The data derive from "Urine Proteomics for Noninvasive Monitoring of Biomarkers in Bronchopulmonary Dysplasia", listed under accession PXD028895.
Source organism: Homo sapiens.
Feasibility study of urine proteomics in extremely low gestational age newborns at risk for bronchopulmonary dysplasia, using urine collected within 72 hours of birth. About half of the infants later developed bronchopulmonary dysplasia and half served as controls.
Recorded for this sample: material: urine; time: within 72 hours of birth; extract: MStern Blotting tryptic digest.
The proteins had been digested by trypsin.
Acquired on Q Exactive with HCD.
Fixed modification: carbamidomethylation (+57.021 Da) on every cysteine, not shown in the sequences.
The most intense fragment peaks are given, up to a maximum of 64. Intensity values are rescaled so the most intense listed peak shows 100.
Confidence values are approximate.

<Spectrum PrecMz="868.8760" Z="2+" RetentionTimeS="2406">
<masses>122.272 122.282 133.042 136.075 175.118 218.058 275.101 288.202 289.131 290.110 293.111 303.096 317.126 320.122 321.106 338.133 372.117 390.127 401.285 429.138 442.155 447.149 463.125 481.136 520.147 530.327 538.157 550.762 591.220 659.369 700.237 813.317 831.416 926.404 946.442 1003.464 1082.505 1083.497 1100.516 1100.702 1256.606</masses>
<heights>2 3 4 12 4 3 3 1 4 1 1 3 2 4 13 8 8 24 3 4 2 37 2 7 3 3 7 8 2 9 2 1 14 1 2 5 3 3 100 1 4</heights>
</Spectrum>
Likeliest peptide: [Formyl]-EYCGVPGDGDEELLR (good)
PTMs: formylation on the N-terminus
Elemental formula: C72H109N19O29S
Monoisotopic mass: 1735.7359 Da
Precursor error: +0.9 ppm
Intensity explained: 68%
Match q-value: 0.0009
Protein: Protein AMBP (AMBP, P02760)
Residues: 335-349
Species: Homo sapiens
Peaks accounted for:
133.042 → imm. C(cam)
136.075 → imm. Y
175.118 → y1
218.058 → int. CG
288.202 → y2
293.111 → a2
303.096 → b2-H2O
317.126 → int. CGV
321.106 → b2
401.285 → y3
442.155 → int. PGDGD
463.125 → b3-H2O
481.136 → b3
520.147 → b4-H2O
530.327 → y4
538.157 → b4
550.762 → y10^2
659.369 → y5
831.416 → y7
946.442 → y8
1003.464 → y9
1082.505 → y10-H2O
1083.497 → y10-NH3
1100.516 → y10
1256.606 → y12